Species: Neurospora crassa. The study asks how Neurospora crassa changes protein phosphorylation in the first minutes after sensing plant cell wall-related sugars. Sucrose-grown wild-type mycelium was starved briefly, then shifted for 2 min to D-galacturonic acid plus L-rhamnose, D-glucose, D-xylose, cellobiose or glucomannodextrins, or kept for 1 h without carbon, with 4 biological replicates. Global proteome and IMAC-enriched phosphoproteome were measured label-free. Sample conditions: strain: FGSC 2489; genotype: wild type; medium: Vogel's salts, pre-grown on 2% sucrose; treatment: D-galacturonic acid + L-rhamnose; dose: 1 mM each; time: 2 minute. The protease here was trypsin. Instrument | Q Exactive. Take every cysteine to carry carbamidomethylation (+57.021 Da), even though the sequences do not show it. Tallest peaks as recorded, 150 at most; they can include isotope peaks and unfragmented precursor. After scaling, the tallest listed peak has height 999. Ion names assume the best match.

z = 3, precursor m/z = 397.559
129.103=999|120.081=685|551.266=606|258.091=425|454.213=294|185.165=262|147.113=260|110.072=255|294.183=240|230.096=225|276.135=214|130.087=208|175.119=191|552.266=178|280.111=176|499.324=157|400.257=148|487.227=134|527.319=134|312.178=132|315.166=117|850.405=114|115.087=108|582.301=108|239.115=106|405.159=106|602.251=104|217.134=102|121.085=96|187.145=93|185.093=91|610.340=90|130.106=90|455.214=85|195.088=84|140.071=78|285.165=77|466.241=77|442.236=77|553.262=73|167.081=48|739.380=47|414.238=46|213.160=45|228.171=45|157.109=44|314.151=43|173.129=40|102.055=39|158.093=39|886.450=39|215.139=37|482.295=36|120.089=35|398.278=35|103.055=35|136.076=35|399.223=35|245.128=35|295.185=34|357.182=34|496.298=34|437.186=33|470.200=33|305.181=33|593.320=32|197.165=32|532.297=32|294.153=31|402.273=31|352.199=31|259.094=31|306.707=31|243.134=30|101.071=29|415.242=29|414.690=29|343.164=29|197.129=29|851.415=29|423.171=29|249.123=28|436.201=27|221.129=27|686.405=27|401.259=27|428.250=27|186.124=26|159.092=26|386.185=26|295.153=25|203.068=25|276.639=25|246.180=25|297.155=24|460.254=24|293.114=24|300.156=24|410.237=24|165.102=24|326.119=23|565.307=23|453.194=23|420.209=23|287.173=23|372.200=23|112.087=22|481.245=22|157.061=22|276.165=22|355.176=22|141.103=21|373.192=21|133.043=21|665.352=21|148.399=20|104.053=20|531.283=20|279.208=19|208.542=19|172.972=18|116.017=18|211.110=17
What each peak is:
147.11  y1 +K
294.18  y2 +F
454.21  y3 +C
551.27  y4 +P
276.14  y4++
213.16  b2 +IV
527.32  b5 +KGE
129.10  y1-H2O
130.09  y1-NH3
436.20  y3-H2O
437.19  y3-NH3
481.25  y8-NH3++
185.17  a2
499.32  a5
297.16  KGE-H2O internal
300.16  GEI internal
315.17  KGE internal
405.16  PCF internal
414.24  VKGE internal
428.25  KGEI internal
102.06  imm E
120.08  imm F
133.04  imm C(cam)
121.09  imm F M+1
130.11  y1-H2O M+1
276.64  y4++ M+1
295.19  y2 M+1
455.21  y3 M+1
552.27  y4 M+1
Interpretation: IVKGEIPCFK
How sure: 0.99
Chemical formula: C55H91N13O14S; Calculated monoisotopic mass: 1189.6529 Da; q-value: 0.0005; Organism: Neurospora crassa; Measured neutral mass: 1189.655 Da